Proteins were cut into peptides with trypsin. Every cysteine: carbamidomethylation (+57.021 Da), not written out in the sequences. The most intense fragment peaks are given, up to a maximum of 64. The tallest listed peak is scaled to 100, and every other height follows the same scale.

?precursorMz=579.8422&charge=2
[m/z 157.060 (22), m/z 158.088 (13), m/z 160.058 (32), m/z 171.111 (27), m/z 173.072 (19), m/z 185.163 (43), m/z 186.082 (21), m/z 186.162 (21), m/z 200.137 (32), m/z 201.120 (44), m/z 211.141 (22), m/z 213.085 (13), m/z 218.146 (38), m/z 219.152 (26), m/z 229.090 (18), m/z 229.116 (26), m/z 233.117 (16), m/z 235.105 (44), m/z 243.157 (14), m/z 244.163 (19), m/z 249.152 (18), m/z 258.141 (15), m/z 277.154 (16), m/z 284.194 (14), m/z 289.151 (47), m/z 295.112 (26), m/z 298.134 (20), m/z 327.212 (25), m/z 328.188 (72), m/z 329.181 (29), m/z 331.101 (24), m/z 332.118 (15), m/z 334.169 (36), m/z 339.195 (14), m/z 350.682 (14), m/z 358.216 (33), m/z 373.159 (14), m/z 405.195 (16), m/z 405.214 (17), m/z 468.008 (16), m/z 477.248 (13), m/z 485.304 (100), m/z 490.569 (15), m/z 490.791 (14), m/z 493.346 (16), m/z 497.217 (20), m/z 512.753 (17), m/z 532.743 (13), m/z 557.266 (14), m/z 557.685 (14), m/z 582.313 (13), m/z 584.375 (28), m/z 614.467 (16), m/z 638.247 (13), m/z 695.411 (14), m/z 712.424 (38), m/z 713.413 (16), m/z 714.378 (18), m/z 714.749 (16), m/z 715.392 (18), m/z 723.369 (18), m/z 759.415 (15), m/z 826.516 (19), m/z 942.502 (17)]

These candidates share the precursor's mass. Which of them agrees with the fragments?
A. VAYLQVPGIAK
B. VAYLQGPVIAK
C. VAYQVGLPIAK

VAYLQVPGIAK, candidate A. Matched b and y ions stand at 7 for A, 5 for B and 3 for C.

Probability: 99%
Fragment ions: 171.111: b2, 200.137: y2-H2O, 201.120: y2-NH3, 218.146: y2, 243.157: y5^2, 334.169: b3, 339.195: internal PGIA, 405.214: internal YLQ, 485.304: y5, 584.375: y6, 695.411: y7-NH3, 712.424: y7